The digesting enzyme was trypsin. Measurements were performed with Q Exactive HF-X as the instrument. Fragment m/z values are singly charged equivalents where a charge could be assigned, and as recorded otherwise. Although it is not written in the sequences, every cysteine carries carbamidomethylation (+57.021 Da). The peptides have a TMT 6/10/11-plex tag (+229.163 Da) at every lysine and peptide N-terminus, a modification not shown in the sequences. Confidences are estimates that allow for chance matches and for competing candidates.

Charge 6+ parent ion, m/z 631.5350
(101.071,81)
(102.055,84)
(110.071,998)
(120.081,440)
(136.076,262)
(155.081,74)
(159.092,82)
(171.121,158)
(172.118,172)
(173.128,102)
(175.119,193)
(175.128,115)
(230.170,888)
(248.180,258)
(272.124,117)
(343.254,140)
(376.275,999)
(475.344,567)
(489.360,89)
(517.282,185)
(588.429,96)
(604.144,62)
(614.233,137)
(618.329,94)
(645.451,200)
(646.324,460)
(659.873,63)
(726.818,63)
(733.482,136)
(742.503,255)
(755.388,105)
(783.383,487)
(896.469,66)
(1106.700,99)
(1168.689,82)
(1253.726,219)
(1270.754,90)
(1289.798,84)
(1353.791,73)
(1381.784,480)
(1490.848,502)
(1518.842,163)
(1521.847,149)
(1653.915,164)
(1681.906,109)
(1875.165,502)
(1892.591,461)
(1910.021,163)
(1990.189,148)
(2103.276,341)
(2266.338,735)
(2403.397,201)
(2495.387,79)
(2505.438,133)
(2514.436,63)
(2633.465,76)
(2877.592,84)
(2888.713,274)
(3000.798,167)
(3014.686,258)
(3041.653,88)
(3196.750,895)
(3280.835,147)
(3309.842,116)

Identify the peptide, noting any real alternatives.
ASEEHLKQHYIDLKDRPFFPGLVK 99%

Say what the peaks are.
immonium Q = 101.07, immonium E = 102.06, immonium H = 110.07, immonium F = 120.08, immonium Y = 136.08, internal PG = 155.08, intact tag = 230.17, y1 = 376.28, y2 = 475.34, b3 = 517.28, y3 = 588.43, a4 = 618.33, y4 = 645.45, b4 = 646.32, y5 = 742.50, a5 = 755.39, b5 = 783.38, b6 = 896.47, b7 = 1253.73, y9 = 1289.80, a8 = 1353.79, b8 = 1381.78, a9 = 1490.85, b9 = 1518.84, b19++ = 1521.85, a10 = 1653.92, b10 = 1681.91, y12 = 1875.17, precursor++ = 1892.59, b12 = 1910.02, y13 = 1990.19, y14 = 2103.28, y15 = 2266.34, y16 = 2403.40, b15 = 2495.39, y17-NH3 = 2514.44, b16-H2O = 2633.47, b18-H2O = 2877.59, y18 = 2888.71, b21 = 3196.75, b22 = 3309.84

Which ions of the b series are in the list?
b3, b4, b5, b6, b7, b8, b9, b10, b12, b15, b19, b21 and b22.

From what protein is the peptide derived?
Putative nucleoside diphosphate kinase (NME2P1, O60361), residues 28 to 51 (not unique: other genes encoding it, 1).